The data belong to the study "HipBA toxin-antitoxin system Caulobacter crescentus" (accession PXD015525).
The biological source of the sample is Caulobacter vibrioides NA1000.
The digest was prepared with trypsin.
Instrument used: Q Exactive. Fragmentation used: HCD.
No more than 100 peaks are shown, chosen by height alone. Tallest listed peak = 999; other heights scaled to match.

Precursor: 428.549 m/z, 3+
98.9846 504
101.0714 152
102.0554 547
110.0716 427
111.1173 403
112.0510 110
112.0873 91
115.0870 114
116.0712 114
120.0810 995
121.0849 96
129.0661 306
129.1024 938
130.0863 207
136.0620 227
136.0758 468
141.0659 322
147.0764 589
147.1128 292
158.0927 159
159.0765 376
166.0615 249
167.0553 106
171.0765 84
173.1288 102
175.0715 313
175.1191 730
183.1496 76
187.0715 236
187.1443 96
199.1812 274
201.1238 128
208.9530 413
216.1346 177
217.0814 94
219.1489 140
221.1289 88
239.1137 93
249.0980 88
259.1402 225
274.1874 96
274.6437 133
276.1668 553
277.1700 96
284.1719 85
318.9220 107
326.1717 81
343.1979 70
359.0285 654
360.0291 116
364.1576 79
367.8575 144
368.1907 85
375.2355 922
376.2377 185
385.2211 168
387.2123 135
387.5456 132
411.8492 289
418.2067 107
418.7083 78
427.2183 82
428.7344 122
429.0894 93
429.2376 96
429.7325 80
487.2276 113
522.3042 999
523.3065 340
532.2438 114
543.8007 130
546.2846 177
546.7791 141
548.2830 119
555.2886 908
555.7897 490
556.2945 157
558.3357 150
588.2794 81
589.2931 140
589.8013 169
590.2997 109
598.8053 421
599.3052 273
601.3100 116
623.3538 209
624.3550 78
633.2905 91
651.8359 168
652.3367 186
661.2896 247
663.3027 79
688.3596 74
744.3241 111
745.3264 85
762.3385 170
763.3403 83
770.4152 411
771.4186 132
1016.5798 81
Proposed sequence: SSSRNETFVTR, probability 99%
Matched intensity: 47%; Backbone bonds with an ion: 9 of 10; Organism: Caulobacter vibrioides
Annotation: 102.0554 (imm E) | 112.0873 (imm R-NH3) | 120.0810 (imm F) | 121.0849 (imm F isotope) | 147.0764 (a(2)) | 158.0927 (y(1)-NH3) | 175.0715 (b(2)) | 175.1191 (y(1)) | 259.1402 (y(2)-NH3) | 276.1668 (y(2)) | 277.1700 (y(2) isotope) | 375.2355 (y(3)) | 376.2377 (y(3) isotope) | 418.2067 (b(4)) | 487.2276 (internal SRNE) | 522.3042 (y(4)) | 523.3065 (y(4) isotope) | 532.2438 (b(5)) | 546.2846 (y(9)-H2O++) | 546.7791 (y(9)-NH3++) | 555.2886 (y(9)++) | 555.7897 (y(9)++ isotope) | 556.2945 (y(9)++ 2nd isotope) | 589.8013 (y(10)-H2O++) | 590.2997 (y(10)-H2O++ isotope) | 598.8053 (y(10)++) | 599.3052 (y(10)++ isotope) | 623.3538 (y(5)) | 624.3550 (y(5) isotope) | 661.2896 (b(6)) | 744.3241 (b(7)-H2O) | 745.3264 (b(7)-H2O isotope) | 762.3385 (b(7)) | 763.3403 (b(7) isotope)